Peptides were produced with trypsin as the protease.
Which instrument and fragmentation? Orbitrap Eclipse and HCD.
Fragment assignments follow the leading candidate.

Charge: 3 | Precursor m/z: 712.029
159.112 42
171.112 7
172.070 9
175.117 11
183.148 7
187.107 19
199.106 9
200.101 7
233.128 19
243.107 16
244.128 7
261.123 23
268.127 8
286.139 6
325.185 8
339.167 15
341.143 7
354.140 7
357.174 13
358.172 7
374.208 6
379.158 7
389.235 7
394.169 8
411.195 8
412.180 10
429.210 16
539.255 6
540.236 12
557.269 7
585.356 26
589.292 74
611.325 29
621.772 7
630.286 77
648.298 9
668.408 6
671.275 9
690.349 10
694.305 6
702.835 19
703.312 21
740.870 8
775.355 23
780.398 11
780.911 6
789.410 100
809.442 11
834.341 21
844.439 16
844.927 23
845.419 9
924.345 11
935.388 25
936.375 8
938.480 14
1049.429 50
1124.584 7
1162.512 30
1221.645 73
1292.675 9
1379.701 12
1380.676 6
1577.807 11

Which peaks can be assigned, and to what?
y3 at 389.235; y5 at 585.356; y7 at 809.442; y8 at 938.480; y10 at 1124.584; y11 at 1221.645; y11++ at 611.325; y12 at 1292.675; y13 at 1379.701; y13++ at 690.349; y14++ at 740.870; y15 at 1577.807; y15++ at 789.410; b2 at 187.107; b3 at 244.128; b4 at 358.172; b5 at 429.210; b6 at 557.269; b16++ at 775.355; y15-H2O++ at 780.398; y15-NH3++ at 780.911; y16-H2O++ at 844.439; y16-NH3++ at 844.927; b4-NH3 at 341.143; b5-H2O at 411.195; b5-NH3 at 412.180; b6-H2O at 539.255; b6-NH3 at 540.236; a2 at 159.112; PT-CO internal at 171.112; GN internal at 172.070; PT internal at 199.106; AQ internal at 200.101; GNA internal at 243.107; PTS-H2O internal at 268.127; PTS internal at 286.139; ESH internal at 354.140; PTSA internal at 357.174

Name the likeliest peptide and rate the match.
SVGNAQPTSAPSVESHPVLEK, 99%